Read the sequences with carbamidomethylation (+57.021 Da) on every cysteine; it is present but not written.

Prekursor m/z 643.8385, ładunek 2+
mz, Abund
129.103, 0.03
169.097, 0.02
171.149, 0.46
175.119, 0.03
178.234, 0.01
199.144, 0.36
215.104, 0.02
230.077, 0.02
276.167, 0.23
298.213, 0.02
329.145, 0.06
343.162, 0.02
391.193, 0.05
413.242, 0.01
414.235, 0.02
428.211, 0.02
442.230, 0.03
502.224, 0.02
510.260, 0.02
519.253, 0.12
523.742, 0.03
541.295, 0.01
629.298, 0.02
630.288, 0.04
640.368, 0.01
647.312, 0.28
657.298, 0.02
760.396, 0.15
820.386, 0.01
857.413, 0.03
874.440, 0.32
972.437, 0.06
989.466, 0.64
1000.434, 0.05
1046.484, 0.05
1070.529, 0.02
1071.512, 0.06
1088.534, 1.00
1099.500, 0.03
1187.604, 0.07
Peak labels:
a2 171.149
y1 175.119
b2 199.144
internal VD 215.104
internal DN 230.077
y2 276.167
b3 298.213
internal VDN 329.145
internal DNL 343.162
y3 391.193
b4 413.242
internal VDNL 442.230
y4-NH3 502.224
b5-NH3 510.260
y4 519.253
y5-H2O 629.298
y5-NH3 630.288
b6 640.368
y5 647.312
y6 760.396
y7-NH3 857.413
y7 874.440
y8-NH3 972.437
y8 989.466
y9-H2O 1070.529
y9-NH3 1071.512
y9 1088.534
y10 1187.604
Peptide: VVVDNLQQDTR
P(correct): 99%
Molecular formula: C53H91N17O20
Theoretical neutral mass: 1285.6626 Da
Precursor error: -0.1 ppm
Cleavages seen: 10 of 10
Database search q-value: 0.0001
Residues whose order the peaks leave open: none

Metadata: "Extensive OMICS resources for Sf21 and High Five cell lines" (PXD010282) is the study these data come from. The study covers Spodoptera frugiperda and Trichoplusia ni. The sample: strain: High Five; material: cells; extract: tryptic peptides, high pH reversed-phase prefractionated; method: MaxQuant Andromeda peak list, HCD FTMS. The protease here was trypsin. Where isotope peaks gave a fragment's charge, it was converted to its singly charged m/z.